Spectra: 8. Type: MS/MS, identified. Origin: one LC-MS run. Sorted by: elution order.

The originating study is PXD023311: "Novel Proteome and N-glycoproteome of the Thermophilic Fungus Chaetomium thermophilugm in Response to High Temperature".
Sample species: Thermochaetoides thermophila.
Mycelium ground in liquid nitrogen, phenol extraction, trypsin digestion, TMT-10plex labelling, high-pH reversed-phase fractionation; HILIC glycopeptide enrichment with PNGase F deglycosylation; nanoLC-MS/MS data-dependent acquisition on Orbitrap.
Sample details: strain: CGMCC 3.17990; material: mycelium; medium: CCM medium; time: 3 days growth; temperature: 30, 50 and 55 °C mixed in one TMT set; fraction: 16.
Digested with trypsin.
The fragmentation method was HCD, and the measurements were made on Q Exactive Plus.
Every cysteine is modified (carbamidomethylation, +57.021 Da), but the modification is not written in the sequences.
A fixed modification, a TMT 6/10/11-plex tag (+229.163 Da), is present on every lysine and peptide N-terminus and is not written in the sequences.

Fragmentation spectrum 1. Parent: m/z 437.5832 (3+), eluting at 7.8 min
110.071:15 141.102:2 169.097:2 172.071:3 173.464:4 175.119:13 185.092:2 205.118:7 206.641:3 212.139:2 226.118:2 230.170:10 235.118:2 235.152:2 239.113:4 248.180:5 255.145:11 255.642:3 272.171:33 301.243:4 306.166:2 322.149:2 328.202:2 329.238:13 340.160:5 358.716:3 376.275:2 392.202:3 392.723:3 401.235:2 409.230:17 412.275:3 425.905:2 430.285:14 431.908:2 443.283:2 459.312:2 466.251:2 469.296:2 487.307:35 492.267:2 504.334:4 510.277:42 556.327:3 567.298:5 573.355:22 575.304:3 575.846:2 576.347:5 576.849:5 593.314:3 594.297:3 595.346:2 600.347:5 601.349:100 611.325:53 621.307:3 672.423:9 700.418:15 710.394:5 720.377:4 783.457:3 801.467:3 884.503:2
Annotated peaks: 175.12 is y1, 272.17 is y2, 409.23 is y3, 205.12 is y3++, 510.28 is y4, 255.64 is y4++, 611.33 is y5, 306.17 is y5++, 710.39 is y6, 329.24 is b1, 430.29 is b2, 487.31 is b3, 601.35 is b4, 700.42 is b5, 801.47 is b6, 255.15 is y2-NH3, 392.20 is y3-NH3, 492.27 is y4-H2O, 593.31 is y5-H2O, 594.30 is y5-NH3, 412.28 is b2-H2O, 469.30 is b3-H2O, 783.46 is b6-H2O, 884.50 is b7-H2O, 301.24 is a1, 459.31 is a3, 573.36 is a4, 672.42 is a5, 431.91 is prec-NH3+++, 172.07 is GN internal, 235.12 is HP internal, 239.11 is TH internal, 322.15 is TTH-H2O internal, 340.16 is TTH internal, 110.07 is immonium H, 230.17 is intact tag
Call: VTGNVTTHPR
Confidence: very strong, 99%

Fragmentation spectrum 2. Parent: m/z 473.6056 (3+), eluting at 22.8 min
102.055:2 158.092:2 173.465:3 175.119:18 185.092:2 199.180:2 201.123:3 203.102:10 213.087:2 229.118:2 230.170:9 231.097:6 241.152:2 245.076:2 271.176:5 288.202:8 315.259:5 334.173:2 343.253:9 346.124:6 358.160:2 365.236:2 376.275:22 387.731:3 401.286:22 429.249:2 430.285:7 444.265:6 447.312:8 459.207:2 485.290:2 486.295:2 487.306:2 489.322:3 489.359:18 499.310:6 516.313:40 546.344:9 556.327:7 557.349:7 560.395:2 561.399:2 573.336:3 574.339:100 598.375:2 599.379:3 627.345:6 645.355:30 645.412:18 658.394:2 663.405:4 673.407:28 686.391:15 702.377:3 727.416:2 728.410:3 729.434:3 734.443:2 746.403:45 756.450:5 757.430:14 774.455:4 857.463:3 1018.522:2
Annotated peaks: 175.12 is y1, 288.20 is y2, 401.29 is y3, 516.31 is y4, 645.36 is y5, 746.40 is y6, 343.25 is b1, 430.29 is b2, 574.34 is b4, 673.41 is b5, 774.46 is b6, 1018.52 is b8, 158.09 is y1-NH3, 271.18 is y2-NH3, 627.35 is y5-H2O, 499.31 is b3-H2O, 556.33 is b4-H2O, 756.45 is b6-H2O, 315.26 is a1, 489.32 is a3, 546.34 is a4, 645.41 is a5, 201.12 is VT internal, 203.10 is TE-CO internal, 213.09 is TE-H2O internal, 229.12 is DL internal, 231.10 is TE internal, 245.08 is ED internal, 346.12 is TED internal, 358.16 is EDL internal, 459.21 is TEDL internal, 102.06 is immonium E, 230.17 is intact tag
Call: ISSGVTEDLIR
Confidence: very strong, 99%
Looks chimeric with: GPTLEELAK (3+, m/z 472.62): 376.28 is y1, 447.31 is y2, 485.29 is b3, 560.40 is y3, 598.38 is b4, 727.42 is b5

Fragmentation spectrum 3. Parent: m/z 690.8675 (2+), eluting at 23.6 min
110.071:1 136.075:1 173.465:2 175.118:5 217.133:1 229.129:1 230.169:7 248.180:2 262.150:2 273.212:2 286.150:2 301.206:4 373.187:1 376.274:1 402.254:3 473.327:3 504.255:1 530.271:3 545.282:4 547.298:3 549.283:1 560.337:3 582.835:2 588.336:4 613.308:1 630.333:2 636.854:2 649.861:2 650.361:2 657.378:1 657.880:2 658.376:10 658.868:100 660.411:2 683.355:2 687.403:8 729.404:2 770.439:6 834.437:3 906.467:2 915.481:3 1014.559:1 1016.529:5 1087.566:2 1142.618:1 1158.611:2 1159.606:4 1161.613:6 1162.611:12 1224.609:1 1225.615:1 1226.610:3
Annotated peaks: 175.12 is y1, 547.30 is y4, 301.21 is b1, 402.25 is b2, 588.34 is b3, 687.40 is b4, 834.44 is b5, 286.15 is y2-NH3, 530.27 is y4-NH3, 630.33 is y5-CH4SO, 729.40 is y6-CH4SO, 915.48 is y7-CH4SO, 1016.53 is y8-CH4SO, 770.44 is b5-CH4SO, 1014.56 is b7-CH4SO, 1142.62 is b8-CH4SO, 273.21 is a1, 560.34 is a3, 658.87 is prec-CH4SO++, 230.17 is intact tag
Call: ATWVM[Oxidation]PFQR
Confidence: very strong, 99%

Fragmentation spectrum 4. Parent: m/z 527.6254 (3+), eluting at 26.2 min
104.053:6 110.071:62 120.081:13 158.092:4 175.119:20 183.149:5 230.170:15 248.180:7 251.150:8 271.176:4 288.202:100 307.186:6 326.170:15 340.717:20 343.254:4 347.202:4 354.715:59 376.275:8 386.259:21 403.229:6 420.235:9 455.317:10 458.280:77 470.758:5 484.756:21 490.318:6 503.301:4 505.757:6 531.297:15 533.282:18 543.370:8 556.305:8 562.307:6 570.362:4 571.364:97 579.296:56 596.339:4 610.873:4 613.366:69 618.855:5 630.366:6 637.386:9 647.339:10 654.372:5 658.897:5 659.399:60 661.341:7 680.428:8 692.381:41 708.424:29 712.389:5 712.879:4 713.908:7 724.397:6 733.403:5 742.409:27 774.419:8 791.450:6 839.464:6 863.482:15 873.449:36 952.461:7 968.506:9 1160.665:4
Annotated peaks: 175.12 is y1, 288.20 is y2, 403.23 is y3, 613.37 is y5, 307.19 is y5++, 742.41 is y6, 873.45 is y7, 505.76 is y8++, 343.25 is b1, 458.28 is b2, 571.36 is b3, 708.42 is b4, 354.72 is b4++, 839.46 is b5, 420.24 is b5++, 968.51 is b6, 484.76 is b6++, 533.28 is b7++, 647.34 is b9++, 158.09 is y1-NH3, 271.18 is y2-NH3, 596.34 is y5-NH3, 724.40 is y6-H2O, 543.37 is a3, 680.43 is a4, 251.15 is LH internal, 326.17 is PID internal, 104.05 is immonium M, 110.07 is immonium H, 230.17 is intact tag
Call: LDLHMEPIDLR
Confidence: very strong, 99%

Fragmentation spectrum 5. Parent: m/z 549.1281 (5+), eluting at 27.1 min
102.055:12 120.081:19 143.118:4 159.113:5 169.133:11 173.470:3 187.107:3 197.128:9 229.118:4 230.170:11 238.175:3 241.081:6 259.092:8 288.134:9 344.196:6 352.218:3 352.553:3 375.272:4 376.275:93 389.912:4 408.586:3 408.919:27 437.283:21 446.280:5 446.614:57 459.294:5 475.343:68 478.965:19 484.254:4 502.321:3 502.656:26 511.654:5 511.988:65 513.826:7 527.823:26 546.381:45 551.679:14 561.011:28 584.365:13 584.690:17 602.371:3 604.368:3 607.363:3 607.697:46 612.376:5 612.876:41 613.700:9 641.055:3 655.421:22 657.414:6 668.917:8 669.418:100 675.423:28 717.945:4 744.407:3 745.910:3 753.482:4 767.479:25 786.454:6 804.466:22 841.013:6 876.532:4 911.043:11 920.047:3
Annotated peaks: 376.28 is y1, 475.34 is y2, 238.18 is y2++, 546.38 is y3, 675.42 is y4, 804.47 is y5, 459.29 is b5++, 527.82 is b6++, 352.22 is b6+++, 584.37 is b7++, 389.91 is b7+++, 612.88 is b8++, 408.92 is b8+++, 669.42 is b9++, 446.61 is b9+++, 717.95 is b10++, 478.97 is b10+++, 767.48 is b11++, 511.99 is b11+++, 841.01 is b12++, 561.01 is b12+++, 876.53 is b13++, 584.69 is b13+++, 920.05 is b14++, 613.70 is b14+++, 657.41 is y4-H2O, 786.45 is y5-H2O, 604.37 is b8-NH3++, 911.04 is b14-H2O++, 159.11 is SV-CO internal, 169.13 is PV-CO internal, 187.11 is SV internal, 197.13 is PV internal, 229.12 is VE internal, 241.08 is EE-H2O internal, 259.09 is EE internal, 344.20 is PVF internal, 102.06 is immonium E, 120.08 is immonium F, 230.17 is intact tag, 352.55 is b6+++ M+1
Call: KAGTTHLGLPVFASVEEAVK
Confidence: very strong, 99%

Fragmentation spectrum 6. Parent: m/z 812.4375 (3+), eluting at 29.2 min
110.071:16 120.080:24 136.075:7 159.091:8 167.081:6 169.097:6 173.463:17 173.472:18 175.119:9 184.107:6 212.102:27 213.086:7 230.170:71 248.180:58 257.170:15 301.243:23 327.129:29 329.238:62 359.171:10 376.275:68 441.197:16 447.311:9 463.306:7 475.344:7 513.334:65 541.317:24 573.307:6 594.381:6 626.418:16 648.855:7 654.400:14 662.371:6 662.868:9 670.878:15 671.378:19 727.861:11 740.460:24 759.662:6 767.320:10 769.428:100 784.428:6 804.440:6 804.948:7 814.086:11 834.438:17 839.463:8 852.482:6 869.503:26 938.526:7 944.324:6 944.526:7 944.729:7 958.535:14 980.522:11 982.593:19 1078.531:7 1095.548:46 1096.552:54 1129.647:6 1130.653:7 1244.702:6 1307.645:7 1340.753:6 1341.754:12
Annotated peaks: 376.28 is y1, 513.33 is y2, 257.17 is y2++, 626.42 is y3, 740.46 is y4, 869.50 is y5, 982.59 is y6, 1129.65 is y7, 1340.75 is y9, 670.88 is y9++, 329.24 is b1, 541.32 is b3, 654.40 is b4, 769.43 is b5, 980.52 is b7, 1095.55 is b8, 852.48 is y5-NH3, 662.37 is y9-NH3++, 1078.53 is b8-NH3, 301.24 is a1, 184.11 is PN-CO internal, 212.10 is PN internal, 213.09 is PD internal, 327.13 is DPN internal, 359.17 is PNF internal, 441.20 is PDLD internal, 110.07 is immonium H, 120.08 is immonium F, 230.17 is intact tag, 671.38 is y9++ M+1, 1096.55 is b8 M+1, 1130.65 is y7 M+1
Call: VPDLDPNDPNFLENLHK
Confidence: very strong, 99%

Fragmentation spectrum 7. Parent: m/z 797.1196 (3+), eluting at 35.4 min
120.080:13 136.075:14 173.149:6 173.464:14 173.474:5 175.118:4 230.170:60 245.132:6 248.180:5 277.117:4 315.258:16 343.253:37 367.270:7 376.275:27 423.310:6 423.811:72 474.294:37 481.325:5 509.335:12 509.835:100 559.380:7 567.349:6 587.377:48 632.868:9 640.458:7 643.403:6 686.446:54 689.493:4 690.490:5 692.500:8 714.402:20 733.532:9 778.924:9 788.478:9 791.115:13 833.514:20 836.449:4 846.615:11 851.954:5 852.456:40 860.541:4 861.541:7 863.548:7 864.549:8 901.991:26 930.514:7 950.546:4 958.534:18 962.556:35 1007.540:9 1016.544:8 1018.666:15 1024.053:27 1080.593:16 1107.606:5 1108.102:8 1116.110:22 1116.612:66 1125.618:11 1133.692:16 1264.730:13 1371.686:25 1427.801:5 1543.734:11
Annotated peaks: 376.28 is y1, 733.53 is y2, 367.27 is y2++, 846.62 is y3, 423.81 is y3++, 481.33 is y4++, 1018.67 is y5, 509.84 is y5++, 1133.69 is y6, 567.35 is y6++, 1264.73 is y7, 632.87 is y7++, 1427.80 is y8, 714.40 is y8++, 778.92 is y9++, 852.46 is y10++, 901.99 is y11++, 958.53 is y12++, 1024.05 is y13++, 343.25 is b1, 474.29 is b2, 587.38 is b3, 686.45 is b4, 833.51 is b5, 962.56 is b6, 1125.62 is b7, 1371.69 is b9, 1543.73 is b11, 1007.54 is b13++, 1107.61 is b7-H2O, 315.26 is a1, 559.38 is a3, 791.12 is prec-H2O+++, 245.13 is ML internal, 277.12 is FE internal, 120.08 is immonium F, 136.08 is immonium Y, 230.17 is intact tag
Call: LMLVFEYMDGDLKK
Confidence: very strong, 99%

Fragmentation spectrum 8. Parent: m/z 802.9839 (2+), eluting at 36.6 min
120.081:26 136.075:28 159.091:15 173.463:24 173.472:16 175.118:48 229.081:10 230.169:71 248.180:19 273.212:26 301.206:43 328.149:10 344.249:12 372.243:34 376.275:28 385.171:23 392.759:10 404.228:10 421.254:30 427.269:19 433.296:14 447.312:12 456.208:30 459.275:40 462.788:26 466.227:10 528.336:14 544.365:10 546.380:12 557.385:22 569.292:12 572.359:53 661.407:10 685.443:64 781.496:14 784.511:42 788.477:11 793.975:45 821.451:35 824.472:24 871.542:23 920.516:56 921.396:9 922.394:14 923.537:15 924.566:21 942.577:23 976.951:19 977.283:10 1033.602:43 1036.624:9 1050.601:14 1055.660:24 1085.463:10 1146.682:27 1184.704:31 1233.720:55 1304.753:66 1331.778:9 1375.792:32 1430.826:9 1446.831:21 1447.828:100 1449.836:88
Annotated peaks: 175.12 is y1, 421.25 is y3, 821.45 is y7, 920.52 is y8, 1033.60 is y9, 1146.68 is y10, 1233.72 is y11, 1304.75 is y12, 301.21 is b1, 372.24 is b2, 459.28 is b3, 572.36 is b4, 685.44 is b5, 784.51 is b6, 871.54 is b7, 942.58 is b8, 1055.66 is b9, 1184.70 is b10, 1331.78 is b11, 404.23 is y3-NH3, 924.57 is b8-H2O, 273.21 is a1, 344.25 is a2, 544.37 is a4, 793.98 is prec-H2O++, 120.08 is immonium F, 230.17 is intact tag
Call: AASLIVSALEFVR
Confidence: very strong, 99%